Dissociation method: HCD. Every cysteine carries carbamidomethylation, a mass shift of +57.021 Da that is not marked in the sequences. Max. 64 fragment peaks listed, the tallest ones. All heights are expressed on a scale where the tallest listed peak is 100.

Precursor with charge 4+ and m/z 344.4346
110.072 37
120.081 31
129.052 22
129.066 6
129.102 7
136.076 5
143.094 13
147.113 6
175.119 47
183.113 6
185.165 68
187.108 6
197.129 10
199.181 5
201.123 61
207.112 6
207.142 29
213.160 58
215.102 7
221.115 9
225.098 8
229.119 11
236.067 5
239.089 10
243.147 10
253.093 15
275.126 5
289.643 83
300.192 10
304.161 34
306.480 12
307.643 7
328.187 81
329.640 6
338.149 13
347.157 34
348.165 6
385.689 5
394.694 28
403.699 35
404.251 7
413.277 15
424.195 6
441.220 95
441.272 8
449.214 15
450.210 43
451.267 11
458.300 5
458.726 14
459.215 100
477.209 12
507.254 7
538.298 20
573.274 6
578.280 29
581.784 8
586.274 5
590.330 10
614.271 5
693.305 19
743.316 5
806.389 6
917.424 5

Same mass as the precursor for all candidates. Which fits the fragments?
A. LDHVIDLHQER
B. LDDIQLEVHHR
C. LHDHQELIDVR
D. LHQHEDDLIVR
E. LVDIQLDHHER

Result: E, LVDIQLDHHER. b and y ion matches: 3 for A, 2 for B, 1 for C, 1 for D and 14 for E.

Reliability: 0.99
Ions assigned:
  110.07 imm(H)
  175.12 y1
  185.17 a2
  187.11 int. VD-CO
  201.12 int. DI-CO
  213.16 b2
  215.10 int. VD
  221.12 y3++
  225.10 int. DH-CO
  229.12 int. DI
  253.09 int. DH
  275.13 int. HH
  289.64 y4++
  300.19 a3
  304.16 y2
  328.19 b3
  338.15 y5-H2O++
  347.16 y5++
  394.69 y6-H2O++
  403.70 y6++
  413.28 a4
  424.20 y3-NH3
  441.22 y3
  441.27 b4
  458.73 y7-H2O++
  459.22 y7-NH3++
  573.27 y9-NH3++
  578.28 y4
  581.78 y9++
  693.31 y5
  806.39 y6
  917.42 y7-NH3